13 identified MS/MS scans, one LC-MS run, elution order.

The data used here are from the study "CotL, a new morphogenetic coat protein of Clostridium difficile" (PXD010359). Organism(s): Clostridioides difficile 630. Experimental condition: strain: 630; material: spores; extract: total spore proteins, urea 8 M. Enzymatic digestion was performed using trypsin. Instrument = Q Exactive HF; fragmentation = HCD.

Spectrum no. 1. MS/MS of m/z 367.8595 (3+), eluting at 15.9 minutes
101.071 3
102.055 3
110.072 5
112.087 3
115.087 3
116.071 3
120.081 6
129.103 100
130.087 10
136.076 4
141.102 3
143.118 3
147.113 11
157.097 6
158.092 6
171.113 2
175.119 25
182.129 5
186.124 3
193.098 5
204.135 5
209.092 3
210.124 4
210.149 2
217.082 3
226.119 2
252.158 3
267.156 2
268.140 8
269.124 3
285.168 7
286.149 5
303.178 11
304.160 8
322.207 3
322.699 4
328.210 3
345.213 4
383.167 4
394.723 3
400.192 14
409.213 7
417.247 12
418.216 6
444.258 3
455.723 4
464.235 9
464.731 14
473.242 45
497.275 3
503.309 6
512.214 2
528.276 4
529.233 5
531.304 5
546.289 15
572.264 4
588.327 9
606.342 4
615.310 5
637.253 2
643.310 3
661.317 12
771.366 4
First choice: GVQRN[+0.9840]EIER
Certainty: 99%
Identified fragments: 175.119 y1, 304.160 y2, 417.247 y3, 546.289 y4, 661.317 y5, 409.213 y6++, 473.242 y7++, 157.097 b2, 464.235 b8++, 158.092 y1-NH3, 286.149 y2-H2O, 528.276 y4-H2O, 643.310 y5-H2O, 464.731 y7-NH3++, 129.103 a2, 285.168 QR internal, 400.192 QRN[+0.9840] internal, 529.233 QRN[+0.9840]E internal, 101.071 Imm-Q, 102.055 Imm-E, 112.087 Imm-R-NH3

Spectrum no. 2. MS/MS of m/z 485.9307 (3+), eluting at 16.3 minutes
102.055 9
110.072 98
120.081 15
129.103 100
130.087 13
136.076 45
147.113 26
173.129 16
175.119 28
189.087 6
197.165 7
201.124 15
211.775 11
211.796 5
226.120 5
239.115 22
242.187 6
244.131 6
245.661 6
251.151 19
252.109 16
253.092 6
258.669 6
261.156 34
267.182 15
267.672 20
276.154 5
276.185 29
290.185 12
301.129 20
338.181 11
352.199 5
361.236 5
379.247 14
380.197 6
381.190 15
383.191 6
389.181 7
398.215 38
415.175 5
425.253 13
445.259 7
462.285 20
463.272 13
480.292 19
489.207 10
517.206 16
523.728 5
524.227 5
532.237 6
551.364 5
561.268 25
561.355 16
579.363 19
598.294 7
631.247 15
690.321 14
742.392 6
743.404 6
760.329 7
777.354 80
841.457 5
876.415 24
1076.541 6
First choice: KIHTVVSEYHNK via the M+1 peak
Certainty: 99%
Identified fragments: 147.113 y1, 261.156 y2, 398.215 y3, 690.321 y5, 777.354 y6, 389.181 y6++, 876.415 y7, 1076.541 y9, 242.187 b2, 379.247 b3, 480.292 b4, 579.363 b5, 290.185 b5++, 129.103 y1-H2O, 130.087 y1-NH3, 244.131 y2-NH3, 381.190 y3-NH3, 760.329 y6-NH3, 598.294 y10-H2O++, 361.236 b3-H2O, 462.285 b4-H2O, 463.272 b4-NH3, 561.355 b5-H2O, 551.364 a5, 173.129 TV-CO internal, 201.124 TV internal, 239.115 HT internal, 251.151 IH internal, 252.109 HN internal, 301.129 YH internal, 338.181 HTV internal, 352.199 IHT internal, 415.175 YHN internal, 517.206 SEYH internal, 102.055 Imm-E, 110.072 Imm-H, 136.076 Imm-Y

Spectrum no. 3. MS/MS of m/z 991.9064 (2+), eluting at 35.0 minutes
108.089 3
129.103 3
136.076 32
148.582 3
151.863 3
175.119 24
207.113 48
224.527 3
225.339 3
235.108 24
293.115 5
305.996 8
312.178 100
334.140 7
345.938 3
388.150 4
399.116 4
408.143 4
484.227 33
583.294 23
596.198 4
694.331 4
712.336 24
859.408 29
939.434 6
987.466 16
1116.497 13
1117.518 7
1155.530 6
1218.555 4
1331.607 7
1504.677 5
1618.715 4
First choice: AYEDGDNTEQFEVGDHR via the M+1 peak
Certainty: 85%
Next best: something unlisted (15%)
Identified fragments: 175.119 y1, 312.178 y2, 484.227 y4, 583.294 y5, 712.336 y6, 859.408 y7, 987.466 y8, 1116.497 y9, 1331.607 y11, 235.108 b2, 694.331 y6-H2O, 207.113 a2, 293.115 YE internal, 408.143 YED internal, 136.076 Imm-Y

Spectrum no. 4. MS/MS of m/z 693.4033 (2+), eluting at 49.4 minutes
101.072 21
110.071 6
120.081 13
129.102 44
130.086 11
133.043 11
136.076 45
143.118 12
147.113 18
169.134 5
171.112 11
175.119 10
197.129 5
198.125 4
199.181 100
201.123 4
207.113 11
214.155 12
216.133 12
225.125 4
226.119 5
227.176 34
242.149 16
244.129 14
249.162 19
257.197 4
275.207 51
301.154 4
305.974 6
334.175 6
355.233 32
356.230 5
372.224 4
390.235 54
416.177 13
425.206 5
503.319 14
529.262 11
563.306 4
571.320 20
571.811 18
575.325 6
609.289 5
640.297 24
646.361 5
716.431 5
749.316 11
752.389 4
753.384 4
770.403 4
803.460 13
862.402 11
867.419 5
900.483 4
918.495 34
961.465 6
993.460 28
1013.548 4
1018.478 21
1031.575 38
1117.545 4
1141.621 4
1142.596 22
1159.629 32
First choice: IIQLDSNVIN[+0.9840]KK
Certainty: 99%
Identified fragments: 147.113 y1, 275.207 y2, 390.235 y3, 503.319 y4, 716.431 y6, 803.460 y7, 918.495 y8, 1031.575 y9, 1159.629 y10, 227.176 b2, 355.233 b3, 129.102 y1-H2O, 130.086 y1-NH3, 257.197 y2-H2O, 372.224 y3-H2O, 900.483 y8-H2O, 1141.621 y10-H2O, 1142.596 y10-NH3, 571.320 y10-H2O++, 571.811 y10-NH3++, 199.181 a2, 214.155 IQ-CO internal, 216.133 N[+0.9840]K-CO internal, 242.149 IQ internal, 244.129 N[+0.9840]K internal, 416.177 DSNV internal, 101.072 Imm-Q

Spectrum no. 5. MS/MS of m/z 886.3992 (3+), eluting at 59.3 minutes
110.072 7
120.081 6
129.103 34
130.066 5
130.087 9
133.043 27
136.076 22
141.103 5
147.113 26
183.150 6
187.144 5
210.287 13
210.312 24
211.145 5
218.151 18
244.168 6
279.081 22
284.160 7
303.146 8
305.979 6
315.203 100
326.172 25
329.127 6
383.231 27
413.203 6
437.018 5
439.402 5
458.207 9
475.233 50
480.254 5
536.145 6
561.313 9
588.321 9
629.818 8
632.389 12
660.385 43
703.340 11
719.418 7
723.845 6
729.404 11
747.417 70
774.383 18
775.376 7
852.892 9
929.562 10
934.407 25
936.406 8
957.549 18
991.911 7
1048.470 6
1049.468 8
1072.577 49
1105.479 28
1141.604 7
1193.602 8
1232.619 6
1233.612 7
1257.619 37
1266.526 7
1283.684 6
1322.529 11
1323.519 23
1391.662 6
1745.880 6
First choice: YRIQVSPLDC[+57.0215]TGC[+57.0215]GNC[+57.0215]ADIC[+57.0215]PAK via the M+2 peak
Certainty: 99%
Identified fragments: 147.113 y1, 218.151 y2, 315.203 y3, 475.233 y4, 588.321 y5, 703.340 y6, 774.383 y7, 934.407 y8, 1048.470 y9, 1105.479 y10, 1322.529 y12, 561.313 b4, 660.385 b5, 747.417 b6, 957.549 b8, 1072.577 b9, 1232.619 b10, 129.103 y1-H2O, 130.087 y1-NH3, 458.207 y4-NH3, 303.146 b2-NH3, 729.404 b6-H2O, 852.892 b15-NH3++, 632.389 a5, 719.418 a6, 929.562 a8, 183.150 PL-CO internal, 211.145 PL internal, 284.160 VSP internal, 326.172 PLD internal, 329.127 C[+57.0215]PA internal, 413.203 SPLD internal, 133.043 Imm-C(cam), 136.076 Imm-Y, 1049.468 y9 13C, 1233.612 b10 13C

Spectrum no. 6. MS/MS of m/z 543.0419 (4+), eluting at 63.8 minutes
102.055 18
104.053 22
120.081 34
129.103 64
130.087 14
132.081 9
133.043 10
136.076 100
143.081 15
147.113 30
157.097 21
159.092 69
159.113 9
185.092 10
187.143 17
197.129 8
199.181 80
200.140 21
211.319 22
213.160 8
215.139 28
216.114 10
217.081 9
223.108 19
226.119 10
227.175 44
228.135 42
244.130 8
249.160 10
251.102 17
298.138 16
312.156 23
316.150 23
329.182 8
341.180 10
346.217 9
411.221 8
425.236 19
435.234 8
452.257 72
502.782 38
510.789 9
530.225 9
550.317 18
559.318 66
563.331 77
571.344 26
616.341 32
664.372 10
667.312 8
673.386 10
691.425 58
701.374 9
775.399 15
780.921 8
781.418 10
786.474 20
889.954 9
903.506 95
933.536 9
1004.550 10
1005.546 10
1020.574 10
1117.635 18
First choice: ILYSMSELNLTPDKPYRK via the M+1 peak
Certainty: 99%
Identified fragments: 147.113 y1, 563.331 y4, 691.425 y5, 346.217 y5++, 903.506 y7, 452.257 y7++, 1004.550 y8, 502.782 y8++, 1117.635 y9, 559.318 y9++, 616.341 y10++, 780.921 y13++, 889.954 y15++, 227.175 b2, 129.103 y1-H2O, 130.087 y1-NH3, 550.317 y9-H2O++, 664.372 y11-NH3++, 199.181 a2, 187.143 LT-CO internal, 197.129 LT-H2O internal, 200.140 LN-CO internal, 215.139 LT internal, 217.081 SE internal, 223.108 YS-CO internal, 228.135 LN internal, 244.130 DK internal, 251.102 YS internal, 329.182 NLT internal, 341.180 PDK internal, 102.055 Imm-E, 104.053 Imm-M, 136.076 Imm-Y, 781.418 y13++ 13C, 1005.546 y8 13C

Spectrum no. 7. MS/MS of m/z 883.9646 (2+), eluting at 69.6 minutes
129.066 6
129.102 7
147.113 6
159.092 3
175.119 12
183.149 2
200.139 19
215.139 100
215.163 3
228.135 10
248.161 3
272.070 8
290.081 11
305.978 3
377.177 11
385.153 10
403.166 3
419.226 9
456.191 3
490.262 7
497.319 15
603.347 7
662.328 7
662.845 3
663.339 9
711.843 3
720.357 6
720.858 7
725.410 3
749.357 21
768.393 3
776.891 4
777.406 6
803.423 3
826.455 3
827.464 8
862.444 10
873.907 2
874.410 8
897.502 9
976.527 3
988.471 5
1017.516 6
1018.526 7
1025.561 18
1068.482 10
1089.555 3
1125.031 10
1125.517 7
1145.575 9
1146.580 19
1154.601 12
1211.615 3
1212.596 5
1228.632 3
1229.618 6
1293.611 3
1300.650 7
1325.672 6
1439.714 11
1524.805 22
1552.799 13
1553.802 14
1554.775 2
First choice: NILRPMTAQEGNNLPV
Certainty: 99%
Identified fragments: 215.139 y2, 228.135 b2, 497.319 b4, 725.410 b6, 826.455 b7, 897.502 b8, 1025.561 b9, 1154.601 b10, 1211.615 b11, 1325.672 b12, 663.339 b12++, 1439.714 b13, 720.357 b13++, 1552.799 b14, 776.891 b14++, 711.843 b13-NH3++, 768.393 b14-NH3++, 200.139 a2, 1524.805 a14, 720.858 b13++ 13C, 1553.802 b14 13C

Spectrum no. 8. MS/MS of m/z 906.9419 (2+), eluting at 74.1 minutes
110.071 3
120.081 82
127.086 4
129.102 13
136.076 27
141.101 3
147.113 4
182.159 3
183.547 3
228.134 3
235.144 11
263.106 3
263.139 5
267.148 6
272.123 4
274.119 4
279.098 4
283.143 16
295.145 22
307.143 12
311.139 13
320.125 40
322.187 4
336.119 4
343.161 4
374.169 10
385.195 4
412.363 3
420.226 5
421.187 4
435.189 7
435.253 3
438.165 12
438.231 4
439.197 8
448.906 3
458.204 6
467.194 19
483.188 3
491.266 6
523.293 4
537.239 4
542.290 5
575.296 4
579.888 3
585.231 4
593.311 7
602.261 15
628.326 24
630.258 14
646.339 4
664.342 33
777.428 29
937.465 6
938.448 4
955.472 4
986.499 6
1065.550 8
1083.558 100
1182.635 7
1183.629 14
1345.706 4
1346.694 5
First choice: GDFFYVPSGTIHAIC[+57.0215]K via the M+1 peak
Certainty: 99%
Identified fragments: 147.113 y1, 307.143 y2, 420.226 y3, 491.266 y4, 628.326 y5, 986.499 y9, 1083.558 y10, 542.290 y10++, 1182.635 y11, 1345.706 y12, 320.125 b3, 467.194 b4, 630.258 b5, 129.102 y1-H2O, 1065.550 y10-H2O, 664.342 y12-H2O++, 439.197 a4, 602.261 a5, 235.144 YV-CO internal, 263.139 YV internal, 267.148 FF-CO internal, 283.143 FY-CO internal, 295.145 FF internal, 311.139 FY internal, 322.187 IHA internal, 343.161 PSGT internal, 110.071 Imm-H, 120.081 Imm-F, 136.076 Imm-Y, 1183.629 y11 13C

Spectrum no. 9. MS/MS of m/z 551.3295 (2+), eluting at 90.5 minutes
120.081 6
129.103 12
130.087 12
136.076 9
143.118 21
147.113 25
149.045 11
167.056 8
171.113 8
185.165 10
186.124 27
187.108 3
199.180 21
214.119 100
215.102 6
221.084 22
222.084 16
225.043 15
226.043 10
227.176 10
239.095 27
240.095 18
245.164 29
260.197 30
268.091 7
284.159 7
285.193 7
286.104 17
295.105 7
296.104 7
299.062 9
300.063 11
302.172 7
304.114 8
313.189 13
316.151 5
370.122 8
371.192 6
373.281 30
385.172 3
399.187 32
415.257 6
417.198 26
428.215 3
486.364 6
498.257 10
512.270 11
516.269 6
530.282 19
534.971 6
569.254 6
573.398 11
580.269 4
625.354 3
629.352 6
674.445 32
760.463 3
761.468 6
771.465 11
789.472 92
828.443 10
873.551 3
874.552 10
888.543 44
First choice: [+43.0058]-GLVDTSIILK
Certainty: 85%
Next best: something unlisted (15%)
Identified fragments: 147.113 y1, 260.197 y2, 373.281 y3, 486.364 y4, 573.398 y5, 674.445 y6, 789.472 y7, 888.543 y8, 214.119 b2, 313.189 b3, 428.215 b4, 129.103 y1-H2O, 130.087 y1-NH3, 771.465 y7-H2O, 186.124 a2, 285.193 a3, 187.108 VD-CO internal, 199.180 II-CO internal, 215.102 VD internal, 227.176 II internal, 284.159 TSI-H2O internal, 286.104 DTS-H2O internal, 302.172 TSI internal, 304.114 DTS internal, 316.151 VDT internal, 415.257 TSII internal, 417.198 DTSI internal

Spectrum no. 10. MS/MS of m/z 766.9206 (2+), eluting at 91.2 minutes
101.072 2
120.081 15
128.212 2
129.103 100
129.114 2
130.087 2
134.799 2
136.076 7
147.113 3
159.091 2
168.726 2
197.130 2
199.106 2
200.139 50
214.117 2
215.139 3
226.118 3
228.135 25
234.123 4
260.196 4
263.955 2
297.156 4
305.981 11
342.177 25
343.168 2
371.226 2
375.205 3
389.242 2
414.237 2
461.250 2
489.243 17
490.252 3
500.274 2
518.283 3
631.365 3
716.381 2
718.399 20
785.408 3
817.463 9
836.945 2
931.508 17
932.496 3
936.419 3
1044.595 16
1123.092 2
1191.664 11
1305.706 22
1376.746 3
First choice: [+57.0215]-VANFLNVSLEELK
Certainty: 90%
Identified fragments: 147.113 y1, 260.196 y2, 389.242 y3, 518.283 y4, 631.365 y5, 718.399 y6, 817.463 y7, 931.508 y8, 1044.595 y9, 1191.664 y10, 1305.706 y11, 1376.746 y12, 228.135 b2, 342.177 b3, 489.243 b4, 716.381 b6, 130.087 y1-NH3, 371.226 y3-H2O, 500.274 y4-H2O, 129.103 a1, 200.139 a2, 461.250 a4, 214.117 NV internal, 375.205 NFL internal, 414.237 LNVS internal, 120.081 Imm-F

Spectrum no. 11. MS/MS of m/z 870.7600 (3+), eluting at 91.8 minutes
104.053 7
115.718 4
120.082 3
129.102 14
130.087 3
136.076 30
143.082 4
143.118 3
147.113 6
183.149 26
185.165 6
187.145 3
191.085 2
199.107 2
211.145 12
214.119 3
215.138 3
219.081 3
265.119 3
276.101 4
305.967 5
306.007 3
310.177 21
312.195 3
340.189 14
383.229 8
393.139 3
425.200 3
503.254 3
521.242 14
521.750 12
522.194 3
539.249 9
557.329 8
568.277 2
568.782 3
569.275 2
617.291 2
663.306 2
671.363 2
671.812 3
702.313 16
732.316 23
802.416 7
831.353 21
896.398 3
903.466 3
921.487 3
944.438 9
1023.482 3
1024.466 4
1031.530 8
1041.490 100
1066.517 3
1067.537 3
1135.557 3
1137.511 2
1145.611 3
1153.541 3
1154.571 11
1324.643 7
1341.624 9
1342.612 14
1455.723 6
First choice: LTDKVNMTYSMGLIPIEYNDYK via the M+2 peak
Certainty: 99%
Identified fragments: 147.113 y1, 310.177 y2, 425.200 y3, 539.249 y4, 702.313 y5, 831.353 y6, 944.438 y7, 1041.490 y8, 521.242 y8++, 1154.571 y9, 1455.723 y12, 215.138 b2, 557.329 b5, 671.363 b6, 802.416 b7, 903.466 b8, 1066.517 b9, 1153.541 b10, 1341.624 b12, 129.102 y1-H2O, 130.087 y1-NH3, 1023.482 y8-H2O, 1024.466 y8-NH3, 568.782 y9-H2O++, 569.275 y9-NH3++, 1135.557 b10-H2O, 568.277 b10-H2O++, 187.145 a2, 183.149 IP-CO internal, 191.085 SM-CO internal, 211.145 IP internal, 214.119 VN internal, 219.081 SM internal, 265.119 TY internal, 276.101 SMG internal, 340.189 PIE internal, 393.139 YND internal, 503.254 PIEY internal, 617.291 PIEYN internal, 732.316 PIEYND internal, 104.053 Imm-M, 136.076 Imm-Y

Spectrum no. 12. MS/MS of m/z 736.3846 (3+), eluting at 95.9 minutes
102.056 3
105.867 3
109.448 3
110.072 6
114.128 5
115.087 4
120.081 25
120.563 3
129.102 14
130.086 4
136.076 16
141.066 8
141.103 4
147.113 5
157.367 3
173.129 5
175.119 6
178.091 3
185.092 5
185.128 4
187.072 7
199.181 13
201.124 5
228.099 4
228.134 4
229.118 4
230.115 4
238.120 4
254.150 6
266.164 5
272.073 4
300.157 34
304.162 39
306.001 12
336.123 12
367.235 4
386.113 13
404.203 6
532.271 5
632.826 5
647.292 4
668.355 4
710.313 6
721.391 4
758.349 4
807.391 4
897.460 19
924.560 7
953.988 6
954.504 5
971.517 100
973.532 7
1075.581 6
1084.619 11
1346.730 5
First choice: ADLIGYDLNFIPVKDLDER via the M+1 peak
Certainty: 99%
Identified fragments: 175.119 y1, 304.162 y2, 532.271 y4, 971.517 y8, 897.460 y15++, 187.072 b2, 300.157 b3, 721.391 y12-NH3++, 201.124 DL-CO internal, 228.134 LN internal, 229.118 DL internal, 336.123 GYD internal, 102.056 Imm-E, 120.081 Imm-F, 136.076 Imm-Y

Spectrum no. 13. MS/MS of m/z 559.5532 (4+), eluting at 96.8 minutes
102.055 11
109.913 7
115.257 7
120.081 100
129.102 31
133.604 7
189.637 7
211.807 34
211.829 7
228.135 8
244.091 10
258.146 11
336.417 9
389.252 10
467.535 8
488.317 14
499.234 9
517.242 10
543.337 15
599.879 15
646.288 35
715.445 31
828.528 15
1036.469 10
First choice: KC[+57.0215]LDEFNELTGVLNIVNKK via the M+1 peak
Certainty: 90%
Identified fragments: 389.252 y3, 488.317 y4, 715.445 y6, 828.528 y7, 543.337 y10++, 599.879 y11++, 517.242 b4, 646.288 b5, 129.102 y1-H2O, 499.234 b4-H2O, 228.135 LN internal, 244.091 NE internal, 258.146 TGV internal, 102.055 Imm-E, 120.081 Imm-F